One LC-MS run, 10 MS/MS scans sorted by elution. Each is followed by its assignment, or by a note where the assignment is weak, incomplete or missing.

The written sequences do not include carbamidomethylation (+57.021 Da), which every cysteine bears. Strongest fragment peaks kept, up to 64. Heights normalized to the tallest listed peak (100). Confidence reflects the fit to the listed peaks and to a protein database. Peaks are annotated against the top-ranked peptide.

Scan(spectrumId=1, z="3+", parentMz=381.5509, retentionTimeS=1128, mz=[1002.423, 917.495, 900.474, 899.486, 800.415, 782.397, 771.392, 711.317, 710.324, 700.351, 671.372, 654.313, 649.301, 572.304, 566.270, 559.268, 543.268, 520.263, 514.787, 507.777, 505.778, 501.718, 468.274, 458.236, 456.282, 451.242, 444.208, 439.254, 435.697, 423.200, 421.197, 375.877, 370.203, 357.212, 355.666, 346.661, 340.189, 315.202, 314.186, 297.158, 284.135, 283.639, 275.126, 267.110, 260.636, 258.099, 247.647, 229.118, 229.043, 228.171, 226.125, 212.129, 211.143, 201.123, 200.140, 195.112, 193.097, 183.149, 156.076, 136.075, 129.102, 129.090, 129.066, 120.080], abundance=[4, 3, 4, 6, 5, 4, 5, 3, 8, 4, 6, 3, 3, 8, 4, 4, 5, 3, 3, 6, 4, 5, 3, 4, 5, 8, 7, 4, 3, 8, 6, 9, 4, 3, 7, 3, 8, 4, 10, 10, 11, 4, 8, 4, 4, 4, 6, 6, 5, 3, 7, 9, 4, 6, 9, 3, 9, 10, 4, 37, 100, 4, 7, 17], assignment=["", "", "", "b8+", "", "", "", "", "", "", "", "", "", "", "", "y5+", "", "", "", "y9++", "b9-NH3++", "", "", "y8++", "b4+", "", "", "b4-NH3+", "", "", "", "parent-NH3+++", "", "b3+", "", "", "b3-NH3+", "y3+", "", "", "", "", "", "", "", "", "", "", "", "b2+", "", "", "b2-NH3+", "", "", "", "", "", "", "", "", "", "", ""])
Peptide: KVEVKEDAKP (90%)
Calculated monoisotopic mass: 1141.6343 Da
Mass error: -3.0 ppm

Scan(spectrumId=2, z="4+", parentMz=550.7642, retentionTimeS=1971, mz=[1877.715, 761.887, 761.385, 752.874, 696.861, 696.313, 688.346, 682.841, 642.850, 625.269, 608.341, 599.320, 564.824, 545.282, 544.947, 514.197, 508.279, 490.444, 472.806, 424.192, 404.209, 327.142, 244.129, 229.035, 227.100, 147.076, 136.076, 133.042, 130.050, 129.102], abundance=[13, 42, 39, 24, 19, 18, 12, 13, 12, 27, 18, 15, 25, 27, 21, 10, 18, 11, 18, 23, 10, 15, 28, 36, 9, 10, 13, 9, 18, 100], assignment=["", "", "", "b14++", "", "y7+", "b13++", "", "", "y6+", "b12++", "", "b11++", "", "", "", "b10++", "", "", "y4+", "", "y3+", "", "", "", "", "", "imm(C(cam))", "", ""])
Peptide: KVTSALSRDGISCEASNPHGN (90%)
Calculated monoisotopic mass: 2199.0338 Da
Mass error: -2.8 ppm

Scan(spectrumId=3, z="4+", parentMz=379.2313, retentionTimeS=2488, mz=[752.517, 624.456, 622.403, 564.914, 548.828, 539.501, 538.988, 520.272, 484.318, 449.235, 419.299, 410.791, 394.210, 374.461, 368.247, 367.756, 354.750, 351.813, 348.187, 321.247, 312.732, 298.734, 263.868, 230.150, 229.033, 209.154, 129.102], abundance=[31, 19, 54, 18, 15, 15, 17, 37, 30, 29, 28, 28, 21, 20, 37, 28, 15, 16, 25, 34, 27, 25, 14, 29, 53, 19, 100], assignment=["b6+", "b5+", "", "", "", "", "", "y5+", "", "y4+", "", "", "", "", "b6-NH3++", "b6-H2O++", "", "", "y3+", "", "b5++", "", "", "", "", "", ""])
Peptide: KRLLLQLEATKNS (90%)
Calculated monoisotopic mass: 1512.8988 Da
Mass error: -1.8 ppm

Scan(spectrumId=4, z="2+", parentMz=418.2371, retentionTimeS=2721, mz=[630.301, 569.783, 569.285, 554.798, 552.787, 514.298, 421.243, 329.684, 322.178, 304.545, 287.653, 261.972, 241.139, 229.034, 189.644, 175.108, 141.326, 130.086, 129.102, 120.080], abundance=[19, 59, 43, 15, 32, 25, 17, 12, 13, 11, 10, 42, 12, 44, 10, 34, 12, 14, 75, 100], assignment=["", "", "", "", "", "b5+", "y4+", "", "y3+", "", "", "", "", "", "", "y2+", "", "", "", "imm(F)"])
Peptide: KQTGVFGV (50%); alternatively KAVTNFGV (35%)
Different peptides fit this precursor.

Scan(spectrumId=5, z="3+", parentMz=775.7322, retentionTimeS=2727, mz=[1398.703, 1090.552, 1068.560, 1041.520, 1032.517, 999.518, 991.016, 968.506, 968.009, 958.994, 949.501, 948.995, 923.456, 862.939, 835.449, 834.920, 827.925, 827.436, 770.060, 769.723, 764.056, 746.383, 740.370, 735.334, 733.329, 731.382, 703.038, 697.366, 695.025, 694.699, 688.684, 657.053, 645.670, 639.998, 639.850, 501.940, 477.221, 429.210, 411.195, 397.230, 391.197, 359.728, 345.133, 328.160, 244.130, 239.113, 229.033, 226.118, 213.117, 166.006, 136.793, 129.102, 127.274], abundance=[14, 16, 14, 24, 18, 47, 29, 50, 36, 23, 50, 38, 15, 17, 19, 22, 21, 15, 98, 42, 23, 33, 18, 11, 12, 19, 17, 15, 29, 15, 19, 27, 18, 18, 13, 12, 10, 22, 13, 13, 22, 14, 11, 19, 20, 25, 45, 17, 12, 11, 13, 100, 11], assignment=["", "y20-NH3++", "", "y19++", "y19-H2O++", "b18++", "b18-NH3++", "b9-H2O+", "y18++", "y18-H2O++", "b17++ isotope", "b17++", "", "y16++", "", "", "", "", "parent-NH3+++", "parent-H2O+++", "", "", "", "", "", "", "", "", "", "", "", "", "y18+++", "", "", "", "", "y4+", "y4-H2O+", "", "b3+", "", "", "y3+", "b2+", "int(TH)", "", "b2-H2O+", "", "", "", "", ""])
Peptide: KDFPIAKGERQSPVDIDTHTA (90%)
Calculated monoisotopic mass: 2324.1761 Da
Mass error: -0.6 ppm

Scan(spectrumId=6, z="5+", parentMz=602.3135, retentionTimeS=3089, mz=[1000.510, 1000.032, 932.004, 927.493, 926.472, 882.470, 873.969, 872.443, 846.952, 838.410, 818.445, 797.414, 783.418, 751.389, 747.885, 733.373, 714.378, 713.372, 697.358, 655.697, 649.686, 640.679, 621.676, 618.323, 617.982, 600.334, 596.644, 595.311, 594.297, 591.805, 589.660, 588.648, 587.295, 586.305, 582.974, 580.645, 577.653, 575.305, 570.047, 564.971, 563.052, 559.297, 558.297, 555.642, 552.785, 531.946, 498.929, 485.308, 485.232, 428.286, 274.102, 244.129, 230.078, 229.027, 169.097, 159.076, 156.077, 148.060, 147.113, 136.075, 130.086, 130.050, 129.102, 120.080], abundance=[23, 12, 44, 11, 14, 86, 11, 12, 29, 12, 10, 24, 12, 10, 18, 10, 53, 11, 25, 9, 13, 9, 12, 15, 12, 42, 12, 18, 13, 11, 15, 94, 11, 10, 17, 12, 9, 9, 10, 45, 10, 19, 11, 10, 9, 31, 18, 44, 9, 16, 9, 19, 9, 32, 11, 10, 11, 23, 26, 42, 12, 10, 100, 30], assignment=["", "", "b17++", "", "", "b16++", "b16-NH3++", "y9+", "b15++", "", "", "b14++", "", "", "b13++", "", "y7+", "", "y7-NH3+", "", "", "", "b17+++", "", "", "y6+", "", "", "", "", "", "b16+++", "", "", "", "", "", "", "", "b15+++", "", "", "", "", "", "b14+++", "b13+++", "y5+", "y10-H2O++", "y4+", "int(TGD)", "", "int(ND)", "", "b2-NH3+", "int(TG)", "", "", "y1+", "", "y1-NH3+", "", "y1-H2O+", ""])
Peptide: KGIIDSTHTEQRQVVAVTGDGTNDGPALK (90%)
Calculated monoisotopic mass: 3006.5370 Da
Mass error: -2.0 ppm

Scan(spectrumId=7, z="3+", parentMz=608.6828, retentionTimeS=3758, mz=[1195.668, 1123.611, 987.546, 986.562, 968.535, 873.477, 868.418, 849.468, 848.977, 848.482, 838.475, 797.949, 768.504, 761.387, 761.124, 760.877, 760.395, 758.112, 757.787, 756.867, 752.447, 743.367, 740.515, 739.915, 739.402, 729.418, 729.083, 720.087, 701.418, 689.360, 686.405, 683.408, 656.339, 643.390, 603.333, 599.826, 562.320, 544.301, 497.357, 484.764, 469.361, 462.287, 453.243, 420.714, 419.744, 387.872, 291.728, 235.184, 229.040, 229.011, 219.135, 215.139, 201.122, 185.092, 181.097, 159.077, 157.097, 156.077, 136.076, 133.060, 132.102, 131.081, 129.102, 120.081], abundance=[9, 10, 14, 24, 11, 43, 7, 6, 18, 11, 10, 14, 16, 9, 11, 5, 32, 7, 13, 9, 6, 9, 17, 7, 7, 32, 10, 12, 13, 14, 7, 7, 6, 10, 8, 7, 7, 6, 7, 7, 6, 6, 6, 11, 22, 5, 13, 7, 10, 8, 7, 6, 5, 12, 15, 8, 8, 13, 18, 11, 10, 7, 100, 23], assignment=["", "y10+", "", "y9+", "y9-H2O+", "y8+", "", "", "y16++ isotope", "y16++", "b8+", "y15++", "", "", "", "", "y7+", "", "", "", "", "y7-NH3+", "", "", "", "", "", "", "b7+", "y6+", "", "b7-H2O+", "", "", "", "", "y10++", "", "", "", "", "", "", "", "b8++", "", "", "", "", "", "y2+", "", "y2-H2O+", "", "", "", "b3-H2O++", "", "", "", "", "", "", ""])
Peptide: KTTISVAHLLAARQDLS (99%)
Calculated monoisotopic mass: 1823.0265 Da
Mass error: +0.0 ppm

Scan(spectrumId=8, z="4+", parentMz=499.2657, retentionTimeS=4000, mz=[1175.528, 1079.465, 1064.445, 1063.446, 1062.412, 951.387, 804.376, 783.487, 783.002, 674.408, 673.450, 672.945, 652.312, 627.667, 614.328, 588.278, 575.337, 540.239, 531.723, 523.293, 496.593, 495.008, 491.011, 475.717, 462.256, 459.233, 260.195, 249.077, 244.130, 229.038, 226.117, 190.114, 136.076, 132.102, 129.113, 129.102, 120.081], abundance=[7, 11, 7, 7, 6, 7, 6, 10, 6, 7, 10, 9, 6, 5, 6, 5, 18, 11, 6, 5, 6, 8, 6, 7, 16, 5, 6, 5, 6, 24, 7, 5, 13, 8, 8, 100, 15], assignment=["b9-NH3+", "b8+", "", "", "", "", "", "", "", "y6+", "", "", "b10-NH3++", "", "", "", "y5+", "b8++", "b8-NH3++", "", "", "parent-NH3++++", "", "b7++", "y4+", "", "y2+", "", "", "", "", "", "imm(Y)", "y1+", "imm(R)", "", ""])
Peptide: KEDRYEEEIKVLSDKL (90%)
Calculated monoisotopic mass: 1993.0368 Da
Mass error: -1.5 ppm

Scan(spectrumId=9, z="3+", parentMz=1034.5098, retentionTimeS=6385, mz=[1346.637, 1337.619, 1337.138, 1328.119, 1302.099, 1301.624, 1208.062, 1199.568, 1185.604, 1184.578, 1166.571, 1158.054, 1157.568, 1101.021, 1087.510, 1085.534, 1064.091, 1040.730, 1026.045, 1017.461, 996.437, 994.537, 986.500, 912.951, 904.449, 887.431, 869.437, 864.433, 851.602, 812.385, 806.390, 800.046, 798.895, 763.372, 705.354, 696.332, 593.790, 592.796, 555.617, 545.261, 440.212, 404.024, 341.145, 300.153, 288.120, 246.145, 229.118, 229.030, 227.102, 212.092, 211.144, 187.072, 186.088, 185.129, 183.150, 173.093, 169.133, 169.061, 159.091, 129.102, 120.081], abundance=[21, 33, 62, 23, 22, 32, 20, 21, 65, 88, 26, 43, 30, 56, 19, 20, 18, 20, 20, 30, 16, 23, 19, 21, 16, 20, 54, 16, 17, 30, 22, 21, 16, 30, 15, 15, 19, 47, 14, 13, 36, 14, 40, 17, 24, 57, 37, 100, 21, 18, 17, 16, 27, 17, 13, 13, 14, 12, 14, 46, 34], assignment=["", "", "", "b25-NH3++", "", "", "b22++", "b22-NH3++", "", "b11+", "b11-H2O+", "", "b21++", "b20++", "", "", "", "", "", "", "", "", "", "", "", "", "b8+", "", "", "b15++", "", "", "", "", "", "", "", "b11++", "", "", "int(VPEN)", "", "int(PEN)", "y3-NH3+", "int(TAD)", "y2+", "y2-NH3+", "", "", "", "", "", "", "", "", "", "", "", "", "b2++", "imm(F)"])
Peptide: KKEPVGDDESVPENVLSFDDLTADALANL (90%)
Calculated monoisotopic mass: 3100.5088 Da
Mass error: -0.4 ppm

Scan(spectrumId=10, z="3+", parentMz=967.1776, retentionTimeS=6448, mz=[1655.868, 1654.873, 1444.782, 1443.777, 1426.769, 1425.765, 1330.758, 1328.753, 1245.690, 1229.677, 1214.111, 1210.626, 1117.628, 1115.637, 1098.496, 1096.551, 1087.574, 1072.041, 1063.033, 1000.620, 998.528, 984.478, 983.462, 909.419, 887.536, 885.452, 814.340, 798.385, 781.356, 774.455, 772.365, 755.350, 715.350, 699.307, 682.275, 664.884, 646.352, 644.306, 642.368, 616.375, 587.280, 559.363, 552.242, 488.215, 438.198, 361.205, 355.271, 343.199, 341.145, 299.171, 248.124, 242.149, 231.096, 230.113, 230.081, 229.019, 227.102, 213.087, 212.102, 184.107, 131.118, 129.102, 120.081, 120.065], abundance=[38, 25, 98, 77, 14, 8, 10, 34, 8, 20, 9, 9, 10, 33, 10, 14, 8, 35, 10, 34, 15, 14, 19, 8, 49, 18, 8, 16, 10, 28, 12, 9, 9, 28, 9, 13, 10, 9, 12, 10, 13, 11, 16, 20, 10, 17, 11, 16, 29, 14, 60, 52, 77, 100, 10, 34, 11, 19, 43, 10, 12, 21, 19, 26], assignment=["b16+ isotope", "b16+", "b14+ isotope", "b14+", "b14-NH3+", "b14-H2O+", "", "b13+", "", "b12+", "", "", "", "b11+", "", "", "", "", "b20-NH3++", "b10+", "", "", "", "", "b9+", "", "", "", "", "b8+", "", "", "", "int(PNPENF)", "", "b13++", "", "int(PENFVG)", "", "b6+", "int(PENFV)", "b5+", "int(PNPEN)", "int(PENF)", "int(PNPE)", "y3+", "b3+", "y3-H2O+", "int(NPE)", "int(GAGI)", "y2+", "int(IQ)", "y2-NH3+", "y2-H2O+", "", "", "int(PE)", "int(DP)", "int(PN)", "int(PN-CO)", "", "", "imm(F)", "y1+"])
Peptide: KLLGFGSALLDNVDPNPENFVGAGIIQT (99%)
Calculated monoisotopic mass: 2898.5127 Da
Mass error: -0.6 ppm

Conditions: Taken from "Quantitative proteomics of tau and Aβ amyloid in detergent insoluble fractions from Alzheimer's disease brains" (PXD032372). Material from Homo sapiens was analysed. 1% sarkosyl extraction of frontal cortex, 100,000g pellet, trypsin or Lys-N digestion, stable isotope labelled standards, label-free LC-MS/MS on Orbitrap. Recorded for this sample: material: frontal cortex; clinical group: Alzheimer's disease. Enzyme: Lys-N. Tandem mass spectra were obtained on Orbitrap Eclipse by means of HCD fragmentation.